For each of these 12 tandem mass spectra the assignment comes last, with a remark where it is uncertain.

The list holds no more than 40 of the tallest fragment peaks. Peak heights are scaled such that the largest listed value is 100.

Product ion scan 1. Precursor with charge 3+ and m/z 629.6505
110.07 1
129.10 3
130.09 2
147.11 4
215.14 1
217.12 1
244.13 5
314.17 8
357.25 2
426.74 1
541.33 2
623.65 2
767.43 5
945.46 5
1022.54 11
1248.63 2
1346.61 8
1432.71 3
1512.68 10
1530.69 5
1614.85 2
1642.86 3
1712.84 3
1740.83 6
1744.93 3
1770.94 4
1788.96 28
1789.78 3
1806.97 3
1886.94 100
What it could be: {"RELPAERTS[+79.9663]PEPSPIK": "fair, 80%", "RELPAERT[+79.9663]SPEPSPIK": "speculative, 10%"}
Matched peaks for the leading candidate:
mz,ion
1886.94,parent
1022.54,b9-H3PO4
1512.68,b13-H2O
1346.61,b11
1740.83,b15
767.43,y7
1530.69,b13
147.11,y1
129.10,y1-H2O
1432.71,b13-H3PO4
1642.86,b15-H3PO4
1712.84,y15-H2O
541.33,y5
623.65,parent-H2O+++
1248.63,b11-H3PO4
357.25,y3
130.09,y1-NH3
426.74,b7++

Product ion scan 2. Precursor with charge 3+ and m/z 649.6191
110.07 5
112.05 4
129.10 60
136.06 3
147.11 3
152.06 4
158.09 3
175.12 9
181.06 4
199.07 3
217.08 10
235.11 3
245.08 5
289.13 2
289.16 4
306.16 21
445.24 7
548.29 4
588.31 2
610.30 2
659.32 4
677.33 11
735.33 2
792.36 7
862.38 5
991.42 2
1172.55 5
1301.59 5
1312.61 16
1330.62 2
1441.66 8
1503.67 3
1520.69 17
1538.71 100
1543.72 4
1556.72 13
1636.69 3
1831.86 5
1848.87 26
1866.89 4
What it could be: {"[-17.0265]-QAKPETRGS[+79.9663]HDEIEMR": "fair, 75%", "[-17.0265]-QAKPET[+79.9663]RGSHDEIEMR": "speculative, 25%"}
Matched peaks for the leading candidate:
mz,ion
1538.71,y13-H3PO4
306.16,y2
1312.61,y11-H3PO4
677.33,y5
217.08,int(DE-CO)
175.12,y1
1441.66,y12-H3PO4
792.36,y6
245.08,int(DE)
110.07,immonium H
1301.59,b12-H3PO4
1172.55,b11-H3PO4
1543.72,b14-H3PO4
659.32,y5-H2O
548.29,y4
1636.69,y13
158.09,y1-NH3
289.13,y2-NH3

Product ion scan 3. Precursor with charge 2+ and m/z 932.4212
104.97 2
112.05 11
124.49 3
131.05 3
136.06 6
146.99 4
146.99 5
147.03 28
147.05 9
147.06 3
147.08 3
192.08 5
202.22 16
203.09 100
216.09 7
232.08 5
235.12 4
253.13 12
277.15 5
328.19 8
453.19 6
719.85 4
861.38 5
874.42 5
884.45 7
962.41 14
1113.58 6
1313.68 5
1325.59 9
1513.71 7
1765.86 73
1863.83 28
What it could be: {"VDLLSYITHAEAMS[+79.9663]PH": "good, 90%"}
Precursor error: +0.2 ppm
Bonds covered: 4 of 15
Stretches of unproven order: V1-L3, L4-A10, E11-A12, M13-S14, P15-H16
Matched peaks:
mz,ion
1863.83,parent
962.41,y9-H3PO4
253.13,y2
1325.59,y12-H3PO4
328.19,b3
1513.71,b14-H3PO4
1113.58,b10
453.19,y4-H3PO4
1313.68,b12
861.38,y8-H3PO4
719.85,y13-H3PO4++
235.12,y2-H2O

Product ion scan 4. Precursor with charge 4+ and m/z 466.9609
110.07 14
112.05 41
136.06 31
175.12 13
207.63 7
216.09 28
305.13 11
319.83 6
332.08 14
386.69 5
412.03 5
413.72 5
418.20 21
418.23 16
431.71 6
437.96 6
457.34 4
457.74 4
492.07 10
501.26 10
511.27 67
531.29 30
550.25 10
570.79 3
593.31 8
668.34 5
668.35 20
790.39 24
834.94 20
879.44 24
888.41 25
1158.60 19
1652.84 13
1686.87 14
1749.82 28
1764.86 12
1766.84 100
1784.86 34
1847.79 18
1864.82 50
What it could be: {"RRES[+79.9663]PIS[+79.9663]PNHLQDR": "good, 90%"}
Precursor error: +0.1 ppm
Bonds covered: 5 of 13
Stretches of unproven order: R1-S4, P5-S7, P8-N9, L11-D13
Matched peaks:
mz,ion
511.27,b4-H3PO4
1864.82,parent
531.29,y4
888.41,b7-H3PO4
879.44,y7
668.35,y5
1158.60,y10-H3PO4
110.07,immonium H
175.12,y1
305.13,b4++
550.25,b9-H3PO4++
431.71,y7-NH3++

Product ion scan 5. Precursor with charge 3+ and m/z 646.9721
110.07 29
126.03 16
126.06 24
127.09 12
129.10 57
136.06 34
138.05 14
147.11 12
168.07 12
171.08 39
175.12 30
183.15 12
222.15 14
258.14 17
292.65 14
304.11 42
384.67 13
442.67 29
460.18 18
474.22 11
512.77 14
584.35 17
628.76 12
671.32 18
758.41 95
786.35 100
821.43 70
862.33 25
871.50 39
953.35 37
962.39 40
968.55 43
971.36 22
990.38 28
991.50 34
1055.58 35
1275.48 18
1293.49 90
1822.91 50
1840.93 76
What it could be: {"SRRDS[+79.9663]SDSPLSSPNVVR": "fair, 80%", "S[+79.9663]RRDSSDSPLSSPNVVR": "speculative, 10%", "SRRDSS[+79.9663]DSPLSSPNVVR": "speculative, 5%"}
Matched peaks for the leading candidate:
mz,ion
786.35,b7-H3PO4
758.41,y7
968.55,y9
871.50,y8
953.35,b8-H2O
1055.58,y10
175.12,y1
442.67,b7++
971.36,b8
671.32,b6-H3PO4
258.14,b4++
584.35,y5
292.65,b5-H3PO4++

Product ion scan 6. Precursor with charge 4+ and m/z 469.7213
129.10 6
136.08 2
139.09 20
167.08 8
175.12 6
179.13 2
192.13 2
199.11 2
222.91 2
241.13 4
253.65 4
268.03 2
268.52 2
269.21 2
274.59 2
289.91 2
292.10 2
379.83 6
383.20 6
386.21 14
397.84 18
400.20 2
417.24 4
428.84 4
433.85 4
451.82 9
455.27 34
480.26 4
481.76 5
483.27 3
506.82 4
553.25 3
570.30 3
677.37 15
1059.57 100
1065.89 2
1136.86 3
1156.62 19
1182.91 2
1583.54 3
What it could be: {"TRS[+79.9663]KS[+79.9663]PPERPPPPNR": "fair, 80%", "T[+79.9663]RSKS[+79.9663]PPERPPPPNR": "speculative, 15%"}
Matched peaks for the leading candidate:
mz,ion
1059.57,y9
455.27,b4-H3PO4
1156.62,y10
677.37,y6
386.21,y3
383.20,int(PER)
175.12,y1
481.76,y8++
241.13,b2-NH3
417.24,y7++
480.26,int(PPER)
553.25,b4
483.27,y4
570.30,y10-NH3++

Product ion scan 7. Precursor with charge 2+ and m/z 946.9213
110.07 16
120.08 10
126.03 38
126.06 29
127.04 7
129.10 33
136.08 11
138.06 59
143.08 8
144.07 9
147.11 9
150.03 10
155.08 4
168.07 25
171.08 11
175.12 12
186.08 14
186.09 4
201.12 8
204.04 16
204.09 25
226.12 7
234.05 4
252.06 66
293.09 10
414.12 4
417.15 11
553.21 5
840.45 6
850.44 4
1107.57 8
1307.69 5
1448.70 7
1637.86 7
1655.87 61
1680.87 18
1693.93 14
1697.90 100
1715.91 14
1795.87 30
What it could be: unknown

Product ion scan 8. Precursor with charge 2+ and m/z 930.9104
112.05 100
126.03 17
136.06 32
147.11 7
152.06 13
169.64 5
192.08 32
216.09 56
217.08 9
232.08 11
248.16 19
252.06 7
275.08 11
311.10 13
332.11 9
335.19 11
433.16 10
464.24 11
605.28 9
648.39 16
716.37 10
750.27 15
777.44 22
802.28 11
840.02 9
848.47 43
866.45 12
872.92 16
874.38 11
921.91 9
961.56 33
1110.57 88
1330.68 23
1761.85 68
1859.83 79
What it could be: {"DTDTGS[+79.9663]DQLAESSLITK": "firm, 98%"}
Precursor error: +1.3 ppm
Bonds covered: 9 of 16
Stretches of unproven order: D1-T2, G5-Q8, S12-I15
Matched peaks:
mz,ion
848.47,y8
961.56,y9
1330.68,y13-H3PO4
777.44,y7
248.16,y2
648.39,y6
802.28,b8-H3PO4
716.37,y14-H3PO4++
433.16,b4
217.08,b2
921.91,parent-H2O++
332.11,b3
147.11,y1

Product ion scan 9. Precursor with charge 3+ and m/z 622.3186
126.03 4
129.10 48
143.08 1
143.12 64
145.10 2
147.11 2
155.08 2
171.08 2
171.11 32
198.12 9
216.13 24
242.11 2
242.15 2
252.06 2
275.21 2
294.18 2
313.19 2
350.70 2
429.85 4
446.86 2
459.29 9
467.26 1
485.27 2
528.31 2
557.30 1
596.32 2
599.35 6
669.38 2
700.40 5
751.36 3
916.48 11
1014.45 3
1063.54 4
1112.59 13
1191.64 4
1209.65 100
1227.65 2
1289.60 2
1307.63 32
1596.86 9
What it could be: {"AVATSKPPVSETAS[+79.9663]PSKK": "firm, 98%"}
Precursor error: -0.2 ppm
Bonds covered: 7 of 17
Stretches of unproven order: A1-V2, T4-K6, P7-V9, S10-S14, P15-S16
Matched peaks:
mz,ion
1209.65,y12-H3PO4
143.12,a2
129.10,y1-H2O
1307.63,y12
171.11,b2
216.13,int(SK)
1112.59,y11-H3PO4
916.48,y9-H3PO4
1596.86,y16-H3PO4
459.29,y4
198.12,int(SK-H2O)
599.35,y6-H3PO4
700.40,y7-H3PO4
1014.45,y9
350.70,y7-H3PO4++
528.31,y5-H3PO4
275.21,y2
313.19,int(SKP)
147.11,y1
1289.60,y12-H2O
294.18,int(PPV)
242.15,b3
669.38,y13-H3PO4++

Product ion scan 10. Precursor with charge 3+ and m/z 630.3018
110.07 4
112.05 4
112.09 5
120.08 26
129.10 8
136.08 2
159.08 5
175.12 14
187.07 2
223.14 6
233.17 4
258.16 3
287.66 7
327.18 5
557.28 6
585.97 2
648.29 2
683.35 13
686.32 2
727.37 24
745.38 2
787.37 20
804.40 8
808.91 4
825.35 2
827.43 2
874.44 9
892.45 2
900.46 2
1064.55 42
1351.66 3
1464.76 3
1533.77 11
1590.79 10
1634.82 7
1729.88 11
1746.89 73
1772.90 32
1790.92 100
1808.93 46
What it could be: {"RTS[+79.9663]LTADFITEENRR": "good, 95%"}
Precursor error: -0.2 ppm
Bonds covered: 8 of 14
Stretches of unproven order: R1-T2, T5-D7, F8-I9, T10-E11, N13-R14
Matched peaks:
mz,ion
1064.55,y8
120.08,immonium F
727.37,b7-H3PO4
787.37,y6-NH3
175.12,y1
1533.77,y13-H3PO4
874.44,b8-H3PO4
804.40,y6
287.66,y4++
1634.82,y14-H3PO4
557.28,y4-NH3
223.14,y3++
327.18,b3-H3PO4
112.09,immonium R-NH3
808.91,b14-H3PO4++
1351.66,y11
1464.76,y12
258.16,b2
686.32,y5-NH3
825.35,b7
900.46,y7-NH3

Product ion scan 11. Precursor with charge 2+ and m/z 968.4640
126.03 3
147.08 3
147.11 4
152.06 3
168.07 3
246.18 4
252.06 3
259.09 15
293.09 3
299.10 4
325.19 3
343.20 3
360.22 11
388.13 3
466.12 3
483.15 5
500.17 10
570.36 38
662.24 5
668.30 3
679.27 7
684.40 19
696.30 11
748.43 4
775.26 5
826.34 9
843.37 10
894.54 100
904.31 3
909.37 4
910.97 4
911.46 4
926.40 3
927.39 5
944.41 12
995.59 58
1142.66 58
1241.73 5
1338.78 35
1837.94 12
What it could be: {"SNNDS[+79.9663]PVFTPINPINVK": "good, 95%"}
Precursor error: -0.2 ppm
Bonds covered: 10 of 16
Stretches of unproven order: S1-S5, P10-I11, P13-I14
Matched peaks:
mz,ion
894.54,y8
995.59,y9
1142.66,y10
570.36,y5
1338.78,y12
684.40,y6
944.41,b9-H3PO4
696.30,b7-H3PO4
360.22,y3
500.17,b5-H3PO4
843.37,b8-H3PO4
1241.73,y11
246.18,y2
147.11,y1
299.10,b3-NH3
325.19,int(PIN)
343.20,y3-NH3

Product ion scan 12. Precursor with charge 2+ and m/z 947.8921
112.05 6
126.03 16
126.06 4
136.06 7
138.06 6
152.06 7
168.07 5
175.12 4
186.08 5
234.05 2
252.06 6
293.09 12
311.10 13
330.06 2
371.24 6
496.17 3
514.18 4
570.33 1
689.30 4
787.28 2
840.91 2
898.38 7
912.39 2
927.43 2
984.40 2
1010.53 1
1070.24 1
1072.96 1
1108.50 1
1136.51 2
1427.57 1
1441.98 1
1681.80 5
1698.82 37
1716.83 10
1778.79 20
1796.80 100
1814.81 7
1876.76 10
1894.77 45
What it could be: {"MSSGTRS[+79.9663]PVSGTES[+79.9663]PVR": "tentative, 45%", "MS[+79.9663]SGTRSPVSGTES[+79.9663]PVR": "speculative, 15%", "MSS[+79.9663]GTRSPVSGTES[+79.9663]PVR": "speculative, 10%", "MSSGT[+79.9663]RSPVSGTES[+79.9663]PVR": "speculative, 5%", "something unlisted": "speculative, 25%"}
Matched peaks for the leading candidate:
mz,ion
1894.77,parent
371.24,y3
175.12,y1
689.30,b7-H3PO4
787.28,b7
912.39,y8
1108.50,y10
1010.53,y10-H3PO4

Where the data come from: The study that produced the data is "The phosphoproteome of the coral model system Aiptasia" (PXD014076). The material is from Exaiptasia diaphana. Digestion protease: trypsin. Peaks come from MaxQuant's processed lists, in which most multiply charged fragments are given as 1+.